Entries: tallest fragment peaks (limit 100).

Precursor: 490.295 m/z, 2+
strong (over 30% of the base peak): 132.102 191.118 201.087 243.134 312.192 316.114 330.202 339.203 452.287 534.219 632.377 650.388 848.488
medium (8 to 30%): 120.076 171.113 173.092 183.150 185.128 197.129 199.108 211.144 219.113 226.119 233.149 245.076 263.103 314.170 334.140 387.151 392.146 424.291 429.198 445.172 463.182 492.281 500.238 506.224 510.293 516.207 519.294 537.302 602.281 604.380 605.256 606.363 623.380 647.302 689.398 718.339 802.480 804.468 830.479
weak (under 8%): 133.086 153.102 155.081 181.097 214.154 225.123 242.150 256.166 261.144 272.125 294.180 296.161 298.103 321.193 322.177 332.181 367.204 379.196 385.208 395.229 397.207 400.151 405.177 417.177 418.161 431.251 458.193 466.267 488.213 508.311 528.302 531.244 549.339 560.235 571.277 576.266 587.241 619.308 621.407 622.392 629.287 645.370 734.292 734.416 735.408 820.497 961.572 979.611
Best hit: LPQIPTPTL
Match probability: 0.98
Calculated mass: 978.5750 Da
Share of listed intensity explained: 51%
Backbone bonds with an ion: 7 of 8
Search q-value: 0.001
Neutral mass: 978.575 Da
Residues whose order the peaks leave open: L1-P2
Interpreted peaks: y1 at 132.102; y2 at 233.149; y3 at 330.202; y4 at 431.251; y5 at 528.302; b2 at 211.144; b3 at 339.203; b4 at 452.287; b5 at 549.339; b6 at 650.388; b8 at 848.488; y3-H2O at 312.192; y5-H2O at 510.293; y6-H2O at 623.380; b3-H2O at 321.193; b3-NH3 at 322.177; b6-H2O at 632.377; b8-H2O at 830.479; a2 at 183.150; a4 at 424.291; a6 at 622.392; a8 at 820.497; int PT-CO at 171.113; int PT-H2O at 181.097; int PT at 199.108; int QI-CO at 214.154; int PQ at 226.119; int QI at 242.150; int PTP at 296.161; int PTPT at 397.207; int PQIPT at 537.302

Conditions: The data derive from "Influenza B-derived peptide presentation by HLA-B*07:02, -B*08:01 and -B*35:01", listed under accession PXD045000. The sample is from Homo sapiens. Experimental condition: strain: C1R.B*07:02; material: B-lymphoblastoid cells; genotype: transfected with HLA-B*07:02; treatment: uninfected; extract: HLA class I peptides immunopurified with W6/32 antibody; fraction: pool 4. No protease was used to prepare these peptides. The mass spectrometer was Q Exactive.